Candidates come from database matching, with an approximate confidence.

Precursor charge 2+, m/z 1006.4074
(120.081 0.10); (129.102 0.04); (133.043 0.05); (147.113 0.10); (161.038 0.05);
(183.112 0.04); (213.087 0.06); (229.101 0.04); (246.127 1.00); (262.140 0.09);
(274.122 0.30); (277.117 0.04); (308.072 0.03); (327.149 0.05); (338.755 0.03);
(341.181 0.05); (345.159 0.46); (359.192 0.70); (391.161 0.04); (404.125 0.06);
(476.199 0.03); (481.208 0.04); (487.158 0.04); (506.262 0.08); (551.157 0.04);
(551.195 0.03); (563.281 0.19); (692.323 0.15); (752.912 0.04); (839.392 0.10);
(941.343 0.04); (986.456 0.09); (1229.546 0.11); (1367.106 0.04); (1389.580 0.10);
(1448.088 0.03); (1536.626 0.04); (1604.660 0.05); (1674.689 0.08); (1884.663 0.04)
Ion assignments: y1 +K at 147.113 | y2 +D at 262.140 | y3 +P at 359.192 | y4 +F at 506.262 | y5 +G at 563.281 | y6 +E at 692.323 | y7 +F at 839.392 | y8 +F at 986.456 | y10 +NE at 1229.546 | y11 +C(cam) at 1389.580 | b2 +C(cam)I at 274.122 | b3 +A at 345.159 | b4 +M at 476.199 | y1-H2O at 129.102 | y3-H2O at 341.181 | y14-CH4SO at 1674.689 | b3-H2O at 327.149 | a1 at 133.043 | a2 at 246.127 | int PD at 213.087 | int EF at 277.117 | int M(ox)C(cam) at 308.072 | int NEF at 391.161 | int C(cam)NE at 404.125 | int FFEG at 481.208 | int M(ox)C(cam)NE at 551.157 | int C(cam)NEF at 551.195 | imm. F at 120.081
Suggested sequence: C(cam)IAMM(ox)C(cam)NEFFEGFPDK (confidence 0.99)
Precursor error: +0.9 ppm
Precursor neutral mass: 2010.800 Da

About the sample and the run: Sample source (organism): Homo sapiens. Sample conditions: clinical group: histologically normal; time: adult; material: natural killer cells; extract: SDS-PAGE gel protein fractionation; method: gel fractionation, LTQ Orbitrap Elite; fraction: 24. Tandem mass spectra were obtained by HCD.